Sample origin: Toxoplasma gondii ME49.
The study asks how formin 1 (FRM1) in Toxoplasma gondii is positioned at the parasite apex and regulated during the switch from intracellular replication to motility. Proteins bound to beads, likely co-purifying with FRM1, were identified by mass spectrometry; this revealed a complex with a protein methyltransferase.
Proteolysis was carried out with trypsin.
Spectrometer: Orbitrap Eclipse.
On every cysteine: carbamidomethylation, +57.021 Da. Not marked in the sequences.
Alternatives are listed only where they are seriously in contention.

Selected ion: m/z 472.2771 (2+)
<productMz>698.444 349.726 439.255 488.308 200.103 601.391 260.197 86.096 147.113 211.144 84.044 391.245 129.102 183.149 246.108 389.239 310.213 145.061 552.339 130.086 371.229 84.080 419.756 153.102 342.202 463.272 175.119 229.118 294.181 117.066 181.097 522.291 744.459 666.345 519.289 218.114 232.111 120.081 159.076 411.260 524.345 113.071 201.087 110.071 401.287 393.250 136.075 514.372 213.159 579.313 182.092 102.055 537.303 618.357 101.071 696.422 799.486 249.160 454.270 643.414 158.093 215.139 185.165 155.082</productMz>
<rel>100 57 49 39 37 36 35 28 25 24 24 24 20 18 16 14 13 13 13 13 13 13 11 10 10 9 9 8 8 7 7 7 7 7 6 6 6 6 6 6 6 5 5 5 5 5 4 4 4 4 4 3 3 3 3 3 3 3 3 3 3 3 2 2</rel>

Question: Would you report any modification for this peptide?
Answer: No, there is none to report.

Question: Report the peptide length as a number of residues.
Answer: The peptide is 9 residues long.

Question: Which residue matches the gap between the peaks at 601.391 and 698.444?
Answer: The gap is 97.053, which matches proline (P), residue mass 97.053.

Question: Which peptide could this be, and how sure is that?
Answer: SGTPLVEIK - 99%

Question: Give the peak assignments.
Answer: 698.444 = y6, 349.726 = y6(2+), 439.255 = int. PLVE, 488.308 = y4, 601.391 = y5, 260.197 = y2, 86.096 = Imm-L/I, 147.113 = y1, 211.144 = int. PL, 84.044 = Imm-E-18, 391.245 = y7-18(2+), 129.102 = y1-18, 183.149 = int. PL-28, 246.108 = b3, 389.239 = y3, 310.213 = int. PLV, 145.061 = b2, 552.339 = int. PLVEI, 130.086 = y1-17, 371.229 = y3-18, 84.080 = Imm-K-17, 419.756 = y8-18(2+), 342.202 = int. LVE, 463.272 = p-18(2+), 229.118 = int. VE, 117.066 = a2, 666.345 = b7-18, 218.114 = a3, 159.076 = int. GT, 411.260 = int. TPLV, 213.159 = int. LV, 102.055 = Imm-E, 537.303 = b6-18, 799.486 = y7, 185.165 = int. LV-28

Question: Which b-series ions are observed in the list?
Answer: b2 and b3.

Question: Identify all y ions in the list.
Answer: y1, y2, y3, y4, y5, y6 and y7.